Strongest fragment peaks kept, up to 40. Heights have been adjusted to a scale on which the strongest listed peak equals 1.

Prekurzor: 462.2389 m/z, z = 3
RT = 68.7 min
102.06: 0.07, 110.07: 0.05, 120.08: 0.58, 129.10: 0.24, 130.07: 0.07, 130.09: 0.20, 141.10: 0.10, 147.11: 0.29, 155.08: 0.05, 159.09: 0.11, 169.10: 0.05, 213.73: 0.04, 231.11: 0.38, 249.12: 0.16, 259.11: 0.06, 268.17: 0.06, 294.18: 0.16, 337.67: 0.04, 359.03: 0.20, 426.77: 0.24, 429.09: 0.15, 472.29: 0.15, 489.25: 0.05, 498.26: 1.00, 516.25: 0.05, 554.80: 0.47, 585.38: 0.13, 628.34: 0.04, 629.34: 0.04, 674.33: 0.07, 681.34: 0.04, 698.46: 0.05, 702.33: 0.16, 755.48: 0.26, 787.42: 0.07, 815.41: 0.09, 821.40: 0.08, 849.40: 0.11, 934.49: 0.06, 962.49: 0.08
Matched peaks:
y1+ +K 147.11
y2+ +F 294.18
y6+ 681.34
y9++ +GRT 498.26
y10++ +L 554.80
y11++ +F 628.34
y1-H2O+ 129.10
y1-NH3+ 130.09
y9-H2O++ 489.25
b2-H2O+ 259.11
a1+ 102.06
a2+ 249.12
immonium F 120.08
immonium W 159.09
Putative peptide: EFLGRTGGSWFK (99%)
Modified residues: none
Theoretical neutral mass: 1383.6935 Da
Error: +1.0 ppm
Bond coverage: 6 of 11
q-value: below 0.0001
Protein match: Sodium/potassium-transporting ATPase subunit beta-1 (Atp1b1, P14094)
Residues: 23-34
Residues whose order the peaks leave open: G4-T6, G7-W10

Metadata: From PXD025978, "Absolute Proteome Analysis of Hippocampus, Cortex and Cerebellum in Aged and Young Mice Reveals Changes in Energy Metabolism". Origin (species): Mus musculus. For digestion, trypsin was used. MS instrument: Q Exactive HF | fragmentation: HCD.